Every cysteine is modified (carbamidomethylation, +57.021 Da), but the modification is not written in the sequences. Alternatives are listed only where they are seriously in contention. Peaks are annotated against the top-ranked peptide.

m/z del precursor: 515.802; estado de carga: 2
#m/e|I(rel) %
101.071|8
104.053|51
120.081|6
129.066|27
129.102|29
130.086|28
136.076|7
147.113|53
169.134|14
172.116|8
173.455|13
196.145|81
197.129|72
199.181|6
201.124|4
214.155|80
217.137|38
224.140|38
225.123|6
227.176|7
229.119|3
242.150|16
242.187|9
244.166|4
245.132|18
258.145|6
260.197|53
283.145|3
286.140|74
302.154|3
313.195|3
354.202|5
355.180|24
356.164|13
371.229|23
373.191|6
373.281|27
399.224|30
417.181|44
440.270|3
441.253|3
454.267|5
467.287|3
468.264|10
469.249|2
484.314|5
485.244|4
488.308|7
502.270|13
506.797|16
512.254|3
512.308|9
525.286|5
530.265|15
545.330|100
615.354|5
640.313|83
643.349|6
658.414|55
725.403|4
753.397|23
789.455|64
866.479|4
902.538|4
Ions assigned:
545.330: y5+
640.313: b6-H2O+
214.155: a2+
286.140: int IGD
789.455: y7+
658.414: y6+
260.197: y2+
147.113: y1+
104.053: M immonium
417.181: int MIGD
224.140: b2-H2O+
217.137: int IM-CO
399.224: int IGDI
129.102: y1-H2O+
130.086: y1-NH3+
373.281: y3+
355.180: b3-H2O+
753.397: b7-H2O+
245.132: int IM
506.797: precursor-H2O++
242.150: b2+
356.164: b3-NH3+
468.264: b4-H2O+
242.187: y2-H2O+
101.071: a1+
488.308: y4+
227.176: int IL
225.123: b2-NH3+
373.191: b3+
199.181: int IL-CO
525.286: b5-H2O+
902.538: y8+
201.124: int DI-CO
866.479: b8-H2O+
229.119: int DI
302.154: int MIG
469.249: b4-NH3+
Best candidate: QIMIGDILK
Conf.: almost certain
Alternatives: none found
Molecular formula: C46H83N11O13S; Monoisotopic mass: 1029.5893 Da; Intensity explained: 75%; Backbone bonds with an ion: 8 of 8; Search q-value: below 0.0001; Protein's organism: Fusobacterium nucleatum; Order not fixed by the main ion series: none

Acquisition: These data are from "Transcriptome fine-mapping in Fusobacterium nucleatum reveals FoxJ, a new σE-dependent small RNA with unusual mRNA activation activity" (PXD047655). Taxonomy: Fusobacterium nucleatum subsp. nucleatum ATCC 23726. Sample conditions: strain: ATCC 23726; material: cells; genome: NZ_CP028109.1. Cleaved with trypsin. Fragmentation was carried out by HCD, with Orbitrap Fusion as the instrument.